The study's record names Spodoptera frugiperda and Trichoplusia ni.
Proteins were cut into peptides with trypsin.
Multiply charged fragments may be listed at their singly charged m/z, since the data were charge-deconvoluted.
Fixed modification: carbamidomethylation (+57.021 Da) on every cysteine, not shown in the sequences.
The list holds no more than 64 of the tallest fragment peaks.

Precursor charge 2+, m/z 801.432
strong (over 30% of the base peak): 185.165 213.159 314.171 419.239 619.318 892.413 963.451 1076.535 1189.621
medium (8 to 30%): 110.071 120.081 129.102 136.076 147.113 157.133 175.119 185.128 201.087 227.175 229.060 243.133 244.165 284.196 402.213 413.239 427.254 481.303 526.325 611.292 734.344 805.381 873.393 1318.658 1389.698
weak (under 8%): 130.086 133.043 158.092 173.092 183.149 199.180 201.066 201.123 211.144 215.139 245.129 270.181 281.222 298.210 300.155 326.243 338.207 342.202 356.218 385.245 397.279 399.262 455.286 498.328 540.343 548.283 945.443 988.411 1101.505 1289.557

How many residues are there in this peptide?
Its length is 15 residues.

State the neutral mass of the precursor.
The neutral mass is 1600.849 Da, from (m/z − 1.00728) × 2.

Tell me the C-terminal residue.
That is arginine (R).

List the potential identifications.
VLAELLASADAEPFR (99%)

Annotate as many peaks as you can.
963.451 y9
1076.535 y10
619.318 y5
892.413 y8
419.239 y3
314.171 internal-LAE
213.159 b2
185.165 a2
1189.621 y11
402.213 y3-NH3
201.087 internal-AE
284.196 b3
175.119 y1
413.239 b4
427.254 internal-LAEL
805.381 y7
120.081 Imm-F
1389.698 y13
185.128 internal-LA
734.344 y6
157.133 internal-LA-CO
243.133 internal-EL
526.325 b5
1318.658 y12
227.175 internal-LL
199.180 internal-LL-CO
385.245 a4
215.139 internal-EL-CO
548.283 y4
356.218 internal-ELL
945.443 y9-H2O
245.129 internal-PF
498.328 a5
298.210 internal-LLA
338.207 internal-ELL-H2O
158.092 y1-NH3
173.092 internal-AE-CO

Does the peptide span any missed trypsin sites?
No missed cleavages.

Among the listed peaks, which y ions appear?
y1, y3, y4, y5, y6, y7, y8, y9, y10, y11, y12 and y13.

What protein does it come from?
SFRICE_005285 (SFRICE_005285, A0A2H1VFL8, Spodoptera frugiperda), residues 1293 to 1307; it is shared, with other genes numbering 1.